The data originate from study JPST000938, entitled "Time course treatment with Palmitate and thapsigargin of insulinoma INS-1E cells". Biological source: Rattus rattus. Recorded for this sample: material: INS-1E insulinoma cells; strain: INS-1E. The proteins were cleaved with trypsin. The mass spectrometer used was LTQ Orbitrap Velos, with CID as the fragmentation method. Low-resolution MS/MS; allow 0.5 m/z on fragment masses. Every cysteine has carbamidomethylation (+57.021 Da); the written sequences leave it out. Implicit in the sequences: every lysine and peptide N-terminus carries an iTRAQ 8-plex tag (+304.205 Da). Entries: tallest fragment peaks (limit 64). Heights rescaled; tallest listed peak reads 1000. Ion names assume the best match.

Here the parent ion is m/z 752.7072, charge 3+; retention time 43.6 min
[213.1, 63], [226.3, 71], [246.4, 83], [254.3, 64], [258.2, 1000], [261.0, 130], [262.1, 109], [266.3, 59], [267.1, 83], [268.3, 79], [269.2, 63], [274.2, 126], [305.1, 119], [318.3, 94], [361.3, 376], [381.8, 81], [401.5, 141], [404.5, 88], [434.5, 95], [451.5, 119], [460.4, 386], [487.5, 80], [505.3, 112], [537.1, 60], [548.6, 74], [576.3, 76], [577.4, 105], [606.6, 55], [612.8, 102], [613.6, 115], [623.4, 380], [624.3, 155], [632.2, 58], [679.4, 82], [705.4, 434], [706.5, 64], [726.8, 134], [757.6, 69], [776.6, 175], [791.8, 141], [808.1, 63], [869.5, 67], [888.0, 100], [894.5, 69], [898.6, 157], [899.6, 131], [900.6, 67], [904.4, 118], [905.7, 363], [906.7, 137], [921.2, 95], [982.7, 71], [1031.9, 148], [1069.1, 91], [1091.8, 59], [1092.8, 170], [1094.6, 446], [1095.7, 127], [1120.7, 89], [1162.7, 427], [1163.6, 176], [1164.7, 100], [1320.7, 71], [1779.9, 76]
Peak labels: y3 361.3, y4 460.4, y5 623.4, y7 898.6, y9 1094.6, b1 434.5, b2 505.3, b3 576.3, b4 705.4, b6 905.7, b8 1091.8, b9 1162.7, y5-NH3 606.6, y11-H2O 2+ 632.2, b2-H2O 487.5, b14-NH3 1779.9, b5 or y14 2+ 776.6, y5 isotope 624.3, b4 isotope 706.5, b6 isotope 906.7, y9 isotope 1095.7, b9 isotope 1163.6
Putative peptide: EAAEAEADAPVFQYVGER
How sure: secure, 99%
Molecular formula: C92[13C]7H150N25[15N]O34 | Calculated mass: 2255.1013 Da | Mass error: -0.7 ppm | Intensity explained: 47% | Backbone bonds with an ion: 11 of 17 | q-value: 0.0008 | Source protein: RCC1 like (Rcc1l, A0ABK0M5M7)